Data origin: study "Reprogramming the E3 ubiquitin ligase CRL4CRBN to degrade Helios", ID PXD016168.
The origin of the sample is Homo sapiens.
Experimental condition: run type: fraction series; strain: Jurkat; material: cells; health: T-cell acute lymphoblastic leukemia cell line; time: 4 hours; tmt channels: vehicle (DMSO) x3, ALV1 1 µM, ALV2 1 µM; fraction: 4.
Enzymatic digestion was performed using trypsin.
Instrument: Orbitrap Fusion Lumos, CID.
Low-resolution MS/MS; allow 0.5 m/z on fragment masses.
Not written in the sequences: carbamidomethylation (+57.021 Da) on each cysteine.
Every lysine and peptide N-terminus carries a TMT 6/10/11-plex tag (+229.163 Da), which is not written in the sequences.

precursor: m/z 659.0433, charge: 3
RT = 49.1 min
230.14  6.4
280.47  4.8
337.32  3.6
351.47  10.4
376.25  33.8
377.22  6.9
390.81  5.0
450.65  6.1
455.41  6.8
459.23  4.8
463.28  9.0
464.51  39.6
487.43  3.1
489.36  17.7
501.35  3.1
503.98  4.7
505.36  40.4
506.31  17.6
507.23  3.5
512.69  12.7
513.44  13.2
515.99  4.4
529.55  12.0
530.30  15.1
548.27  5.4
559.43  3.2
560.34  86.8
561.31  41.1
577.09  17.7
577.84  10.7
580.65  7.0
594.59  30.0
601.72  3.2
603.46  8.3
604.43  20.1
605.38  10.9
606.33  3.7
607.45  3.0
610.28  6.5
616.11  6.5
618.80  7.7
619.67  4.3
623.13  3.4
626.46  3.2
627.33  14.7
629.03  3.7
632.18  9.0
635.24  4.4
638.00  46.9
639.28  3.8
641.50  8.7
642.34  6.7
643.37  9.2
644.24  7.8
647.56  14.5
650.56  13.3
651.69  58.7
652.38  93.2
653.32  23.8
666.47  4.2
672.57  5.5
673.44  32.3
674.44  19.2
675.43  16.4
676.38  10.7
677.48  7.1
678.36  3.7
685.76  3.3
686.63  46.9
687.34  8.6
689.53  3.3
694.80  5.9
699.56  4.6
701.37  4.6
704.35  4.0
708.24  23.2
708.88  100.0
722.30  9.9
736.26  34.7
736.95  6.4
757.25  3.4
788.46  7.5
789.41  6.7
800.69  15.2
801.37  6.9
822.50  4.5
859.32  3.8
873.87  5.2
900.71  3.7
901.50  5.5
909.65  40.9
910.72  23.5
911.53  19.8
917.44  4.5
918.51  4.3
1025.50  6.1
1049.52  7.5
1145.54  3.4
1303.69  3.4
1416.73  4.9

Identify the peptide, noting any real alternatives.
KNPEMEDLPSK (confident, 99%)

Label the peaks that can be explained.
b2++ = 351.47, y1+ = 376.25, y1+ isotope = 377.22, y6++ = 459.23, y2+ = 463.28, b4++ = 464.51, b5++ = 530.30, a1+ = 559.43, y3+ = 560.34, y3+ isotope = 561.31, b6++ = 594.59, y9++ = 638.00, b7++ = 651.69, y4+ = 673.44, y10++ = 694.80, b2+ = 701.37, b8++ = 708.24, y5+ = 788.46, b10++ = 800.69, b4-H2O+ = 909.65, b4-H2O+ isotope = 910.72, y6+ = 917.44